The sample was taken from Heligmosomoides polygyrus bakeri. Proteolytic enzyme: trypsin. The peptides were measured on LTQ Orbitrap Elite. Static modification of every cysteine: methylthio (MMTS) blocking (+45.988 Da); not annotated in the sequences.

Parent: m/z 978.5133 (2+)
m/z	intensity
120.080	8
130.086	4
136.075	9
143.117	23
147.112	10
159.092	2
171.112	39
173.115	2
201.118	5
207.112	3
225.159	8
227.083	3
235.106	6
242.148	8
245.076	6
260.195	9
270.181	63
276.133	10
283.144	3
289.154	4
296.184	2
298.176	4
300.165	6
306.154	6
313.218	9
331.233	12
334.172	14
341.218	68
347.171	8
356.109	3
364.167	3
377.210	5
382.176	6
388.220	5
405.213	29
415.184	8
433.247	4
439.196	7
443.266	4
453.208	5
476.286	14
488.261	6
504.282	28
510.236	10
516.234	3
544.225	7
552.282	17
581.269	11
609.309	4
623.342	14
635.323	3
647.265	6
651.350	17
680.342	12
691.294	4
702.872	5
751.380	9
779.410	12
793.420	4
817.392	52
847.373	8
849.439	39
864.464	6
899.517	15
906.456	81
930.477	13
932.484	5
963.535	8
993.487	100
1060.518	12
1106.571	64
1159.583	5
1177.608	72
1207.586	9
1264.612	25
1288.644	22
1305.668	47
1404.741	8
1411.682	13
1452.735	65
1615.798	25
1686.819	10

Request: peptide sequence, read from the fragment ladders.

Precursor m/z 978.5133 at 2+ works out to 1955.012 Da neutral mass.

In the y series, reading runs from the C-terminus and begins at water plus a proton (19.018):
y1 147.112: +128.094 = K
y2 260.195: +113.083 = L/I
y3 331.233: +71.038 = A
y5 623.342: +292.109 = tentatively E + Y, order unknown
y7 849.439: +226.097 = tentatively E + P, order unknown
y8 906.456: +57.017 = G
y9 993.487: +87.031 = S
y10 1106.571: +113.084 = L/I
y11 1177.608: +71.037 = A
y12 1305.668: +128.060 = Q
y13 1452.735: +147.067 = F
y14 1615.798: +163.063 = Y
What is left from the last y ion to MH+: 340.22 = an unresolved gap

b series, read from the N-terminus, beginning at a proton (1.007):
b2 171.112: +170.105 = tentatively A + V, or G + L/I, order unknown
b3 270.181: +99.069 = V
b4 341.218: +71.037 = A
b5 504.282: +163.064 = Y
b6 651.350: +147.068 = F
b7 779.410: +128.060 = Q
b9 963.535: +184.125 = tentatively A + L/I, order unknown

These singly charged ions give only part of the sequence: (170.105 Da)VAYFQALSG(226.097 Da)(292.109 Da)ALK. L stands for leucine or isoleucine, which have the same mass.

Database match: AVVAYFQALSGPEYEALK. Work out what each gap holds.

Gap 170.105 -> AV (170.106)
Gap 226.097 -> PE (226.095)
Gap 292.109 -> YE (292.106)
Total: 1955.004 Da calculated, 1955.012 Da from the precursor.

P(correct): 99%
Fragment ions:
ion	m/z
Imm-F	120.080
y1-NH3	130.086
Imm-Y	136.075
a2	143.117
y1	147.112
b2	171.112
int AY-CO	207.112
int AY	235.106
y2	260.195
b3	270.181
int FQ	276.133
y3	331.233
b4	341.218
int FQA	347.171
int AYF	382.176
int VVAY	433.247
int YFQ	439.196
a5	476.286
b5	504.282
int AYFQ	510.236
y5	623.342
b6	651.350
b7	779.410
y7	849.439
y8	906.456
b9	963.535
y9	993.487
y10	1106.571
y11	1177.608
y12-NH3	1288.644
y12	1305.668
y13	1452.735
y14	1615.798